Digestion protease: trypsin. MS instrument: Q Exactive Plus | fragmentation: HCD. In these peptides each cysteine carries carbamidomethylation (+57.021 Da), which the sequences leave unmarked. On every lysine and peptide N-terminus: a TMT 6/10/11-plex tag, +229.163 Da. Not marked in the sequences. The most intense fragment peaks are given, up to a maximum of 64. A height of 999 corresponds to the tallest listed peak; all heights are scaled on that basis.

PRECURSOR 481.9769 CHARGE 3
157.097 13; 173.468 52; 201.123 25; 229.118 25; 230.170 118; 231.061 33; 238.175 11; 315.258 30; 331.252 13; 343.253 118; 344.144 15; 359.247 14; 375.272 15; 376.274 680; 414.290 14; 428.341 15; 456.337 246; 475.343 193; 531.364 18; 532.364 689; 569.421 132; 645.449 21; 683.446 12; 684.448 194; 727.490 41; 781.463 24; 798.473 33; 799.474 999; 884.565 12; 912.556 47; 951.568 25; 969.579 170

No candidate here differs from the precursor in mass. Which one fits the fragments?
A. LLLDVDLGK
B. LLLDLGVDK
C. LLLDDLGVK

LLLDDLGVK (C). Matched ions (b and y): 5 for A, 5 for B and 12 for C.

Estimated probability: 99%
Fragment ions: 376.274 y1; 475.343 y2; 238.175 y2^2; 532.364 y3; 645.449 y4; 343.253 b1; 456.337 b2; 569.421 b3; 684.448 b4; 799.474 b5; 912.556 b6; 969.579 b7; 359.247 y1-17; 781.463 b5-18; 951.568 b7-18; 315.258 a1; 428.341 a2; 884.565 a6; 157.097 internal-GV; 201.123 internal-LD-28; 229.118 internal-LD; 231.061 internal-DD; 344.144 internal-LDD; 230.170 intact tag